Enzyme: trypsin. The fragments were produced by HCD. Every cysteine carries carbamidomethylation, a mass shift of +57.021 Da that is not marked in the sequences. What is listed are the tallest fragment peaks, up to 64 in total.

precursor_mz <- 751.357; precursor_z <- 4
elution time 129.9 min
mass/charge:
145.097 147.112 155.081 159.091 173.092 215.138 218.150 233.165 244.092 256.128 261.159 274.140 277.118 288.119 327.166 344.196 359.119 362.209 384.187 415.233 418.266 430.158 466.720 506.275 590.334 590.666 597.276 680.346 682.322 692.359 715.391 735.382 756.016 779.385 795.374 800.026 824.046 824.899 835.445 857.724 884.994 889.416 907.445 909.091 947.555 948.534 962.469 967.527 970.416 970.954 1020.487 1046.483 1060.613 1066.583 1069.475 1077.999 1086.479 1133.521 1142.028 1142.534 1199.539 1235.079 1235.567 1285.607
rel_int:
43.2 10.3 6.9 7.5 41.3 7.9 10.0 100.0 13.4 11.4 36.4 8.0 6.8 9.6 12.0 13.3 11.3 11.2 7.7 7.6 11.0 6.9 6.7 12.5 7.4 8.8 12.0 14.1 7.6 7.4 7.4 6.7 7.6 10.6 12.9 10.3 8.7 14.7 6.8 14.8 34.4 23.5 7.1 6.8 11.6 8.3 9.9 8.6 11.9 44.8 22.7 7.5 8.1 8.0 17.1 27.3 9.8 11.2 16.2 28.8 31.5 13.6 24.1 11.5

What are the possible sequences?
FLTATADQDVYEALRDFGGHDMMSLAK
Reliability: 0.99

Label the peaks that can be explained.
145.097 -> internal-TA-CO, 147.112 -> y1, 155.081 -> internal-TA-H2O, 173.092 -> internal-TA, 215.138 -> internal-LT, 218.150 -> y2, 233.165 -> a2, 244.092 -> internal-DQ, 256.128 -> internal-TAT-H2O, 261.159 -> b2, 274.140 -> internal-TAT, 288.119 -> internal-TAD, 344.196 -> b3-H2O, 359.119 -> internal-DQD, 362.209 -> b3, 415.233 -> b4-H2O, 418.266 -> y4, 430.158 -> internal-ADQD, 466.720 -> y8²⁺, 597.276 -> y11²⁺, 680.346 -> y6, 795.374 -> y7, 800.026 -> y21³⁺, 824.899 -> y15²⁺, 889.416 -> y16²⁺, 970.954 -> y17²⁺, 1020.487 -> y18²⁺, 1046.483 -> y10, 1077.999 -> y19²⁺, 1133.521 -> y20-NH3²⁺, 1142.028 -> y20²⁺, 1142.534 -> y20²⁺ M+1, 1199.539 -> y21²⁺

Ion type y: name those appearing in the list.
y1, y2, y4, y6, y7, y8, y10, y11, y15, y16, y17, y18, y19, y20 and y21.

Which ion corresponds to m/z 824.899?
m/z 824.899 represents y15²⁺, namely the last 15 residues (ALRDFGGHDMMSLAK), charge 2+.

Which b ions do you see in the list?
b2 and b3.